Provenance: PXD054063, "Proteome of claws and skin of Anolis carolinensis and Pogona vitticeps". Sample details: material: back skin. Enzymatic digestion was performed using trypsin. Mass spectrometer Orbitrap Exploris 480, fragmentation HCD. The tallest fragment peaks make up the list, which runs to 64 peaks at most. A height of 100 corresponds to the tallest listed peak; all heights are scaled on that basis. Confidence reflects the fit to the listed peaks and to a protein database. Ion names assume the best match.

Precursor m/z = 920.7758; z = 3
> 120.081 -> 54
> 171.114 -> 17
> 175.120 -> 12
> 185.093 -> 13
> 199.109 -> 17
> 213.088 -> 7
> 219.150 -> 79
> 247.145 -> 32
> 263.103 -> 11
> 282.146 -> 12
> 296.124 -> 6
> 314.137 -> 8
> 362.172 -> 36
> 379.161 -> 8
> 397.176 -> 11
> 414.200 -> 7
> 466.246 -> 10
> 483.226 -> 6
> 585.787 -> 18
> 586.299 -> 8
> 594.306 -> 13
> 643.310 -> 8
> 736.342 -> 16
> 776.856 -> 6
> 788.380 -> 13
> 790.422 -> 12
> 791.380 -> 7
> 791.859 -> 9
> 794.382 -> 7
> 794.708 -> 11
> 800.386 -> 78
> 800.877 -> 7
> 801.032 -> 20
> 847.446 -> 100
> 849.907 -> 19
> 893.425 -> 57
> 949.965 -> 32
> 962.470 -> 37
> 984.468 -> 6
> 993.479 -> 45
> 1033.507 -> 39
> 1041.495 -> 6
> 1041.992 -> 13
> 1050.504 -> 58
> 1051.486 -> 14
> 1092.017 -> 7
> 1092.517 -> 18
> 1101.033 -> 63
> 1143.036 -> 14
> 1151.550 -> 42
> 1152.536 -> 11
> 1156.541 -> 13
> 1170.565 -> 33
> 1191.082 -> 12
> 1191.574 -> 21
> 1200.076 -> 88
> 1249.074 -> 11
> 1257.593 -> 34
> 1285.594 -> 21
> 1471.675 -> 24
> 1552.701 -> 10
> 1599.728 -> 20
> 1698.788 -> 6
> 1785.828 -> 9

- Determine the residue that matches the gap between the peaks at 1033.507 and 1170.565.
  For a gap of 137.058, the match is histidine (H), with residue mass 137.059.

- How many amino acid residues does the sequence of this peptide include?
  24 residues long.

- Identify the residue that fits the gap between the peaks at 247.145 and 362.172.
  The gap comes to 115.027. The residue that fits is aspartate (D), residue mass 115.027.

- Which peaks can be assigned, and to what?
  * 175.120 = y1
* 466.246 = y3
* 594.306 = y4
* 790.422 = y6
* 847.446 = y7
* 962.470 = y8
* 1033.507 = y9
* 1170.565 = y10
* 585.787 = y10 2+
* 1285.594 = y11
* 643.310 = y11 2+
* 1471.675 = y12
* 736.342 = y12 2+
* 1599.728 = y13
* 1698.788 = y14
* 849.907 = y14 2+
* 1785.828 = y15
* 893.425 = y15 2+
* 949.965 = y16 2+
* 993.479 = y17 2+
* 1050.504 = y18 2+
* 1101.033 = y19 2+
* 1151.550 = y20 2+
* 1200.076 = y21 2+
* 800.386 = y21 3+
* 1257.593 = y22 2+
* 247.145 = b2
* 362.172 = b3
* 791.859 = y13-NH3 2+
* 984.468 = y17-H2O 2+
* 1041.495 = y18-H2O 2+
* 1041.992 = y18-NH3 2+
* 1092.017 = y19-H2O 2+
* 1092.517 = y19-NH3 2+
* 1143.036 = y20-NH3 2+
* 1191.082 = y21-H2O 2+
* 1191.574 = y21-NH3 2+
* 1249.074 = y22-NH3 2+
* 219.150 = a2
* 171.114 = PT-CO internal
* 185.093 = DP-CO internal
* 199.109 = PT internal
* 213.088 = DP internal
* 263.103 = FD internal
* 296.124 = DPT-H2O internal
* 314.137 = DPT internal
* 414.200 = PTTN internal
* 120.081 = F immonium

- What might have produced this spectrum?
  * VFDPTTNSLSVQWDHADGPVQQYR [99%]